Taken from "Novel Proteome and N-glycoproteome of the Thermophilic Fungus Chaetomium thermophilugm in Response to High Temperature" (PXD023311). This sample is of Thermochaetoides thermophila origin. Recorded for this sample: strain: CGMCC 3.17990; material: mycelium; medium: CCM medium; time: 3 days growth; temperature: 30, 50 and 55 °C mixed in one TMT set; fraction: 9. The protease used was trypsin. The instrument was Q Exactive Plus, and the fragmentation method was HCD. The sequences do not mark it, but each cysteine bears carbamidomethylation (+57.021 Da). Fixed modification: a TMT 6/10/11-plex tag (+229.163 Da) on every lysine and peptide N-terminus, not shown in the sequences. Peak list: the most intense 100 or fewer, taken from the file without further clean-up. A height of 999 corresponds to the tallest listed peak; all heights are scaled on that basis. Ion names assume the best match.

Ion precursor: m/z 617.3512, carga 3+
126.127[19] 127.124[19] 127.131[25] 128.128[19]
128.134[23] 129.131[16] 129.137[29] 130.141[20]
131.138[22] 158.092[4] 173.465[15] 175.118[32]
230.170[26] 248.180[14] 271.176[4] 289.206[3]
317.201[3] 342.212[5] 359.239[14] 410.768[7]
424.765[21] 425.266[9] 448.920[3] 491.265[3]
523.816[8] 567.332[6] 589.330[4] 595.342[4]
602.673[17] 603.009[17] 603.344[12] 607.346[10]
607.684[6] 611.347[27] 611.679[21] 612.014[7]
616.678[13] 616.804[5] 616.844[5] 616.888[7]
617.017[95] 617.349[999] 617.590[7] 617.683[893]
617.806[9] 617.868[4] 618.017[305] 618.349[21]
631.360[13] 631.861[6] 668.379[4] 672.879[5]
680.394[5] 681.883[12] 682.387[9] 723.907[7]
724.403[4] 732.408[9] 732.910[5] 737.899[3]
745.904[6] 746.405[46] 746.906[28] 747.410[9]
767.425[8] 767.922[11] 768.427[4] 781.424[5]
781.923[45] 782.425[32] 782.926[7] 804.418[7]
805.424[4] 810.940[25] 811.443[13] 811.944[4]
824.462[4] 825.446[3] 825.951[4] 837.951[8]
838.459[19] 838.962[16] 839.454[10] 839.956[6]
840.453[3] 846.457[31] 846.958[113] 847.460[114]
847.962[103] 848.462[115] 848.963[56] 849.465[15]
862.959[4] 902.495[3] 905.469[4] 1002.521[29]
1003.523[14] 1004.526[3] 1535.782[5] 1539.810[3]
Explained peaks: y1 at 175.118 | y3 at 359.239 | y5 at 589.330 | y7 at 804.418 | y8 at 905.469 | y9 at 1002.521 | y10^2 at 680.394 | y11^2 at 723.907 | y12^2 at 767.425 | b1 at 317.201 | b3 at 491.265 | b4^2 at 424.765 | b6^2 at 523.816 | b7^2 at 567.332 | b8^2 at 631.360 | b9^2 at 681.883 | b10^2 at 746.405 | b11^2 at 781.923 | b12^2 at 838.459 | y1-NH3 at 158.092 | y2-NH3 at 271.176 | y3-NH3 at 342.212 | b9-H2O^2 at 672.879 | a1 at 289.206 | prec-H2O^3 at 611.347 | prec^3 at 617.349 | tag ion at 230.170 | tag reporter at 126.127 | tag reporter at 127.124 | tag reporter at 127.131 | tag reporter at 128.128 | tag reporter at 128.134 | tag reporter at 129.131 | tag reporter at 129.137 | tag reporter at 130.141 | tag reporter at 131.138 | b4^2 M+1 at 425.266 | prec-H2O^3 M+1 at 611.679 | prec-H2O^3 M+2 at 612.014 | prec^3 M+1 at 617.683 | prec^3 M+2 at 618.017 | prec^3 M+3 at 618.349 | b8^2 M+1 at 631.861 | b9^2 M+1 at 682.387 | y11^2 M+1 at 724.403 | b10^2 M+1 at 746.906 | b10^2 M+2 at 747.410 | y12^2 M+1 at 767.922 | y12^2 M+2 at 768.427 | b11^2 M+1 at 782.425 | b11^2 M+2 at 782.926 | y7 M+1 at 805.424 | b12^2 M+1 at 838.962 | y9 M+1 at 1003.523 | y9 M+2 at 1004.526
Candidates: {"SSSKPTSQTEALR": "99%"}
Mods: only the fixed ones | Formula: C72[13C]8H138N20[15N]2O27 | Matched intensity: 76% | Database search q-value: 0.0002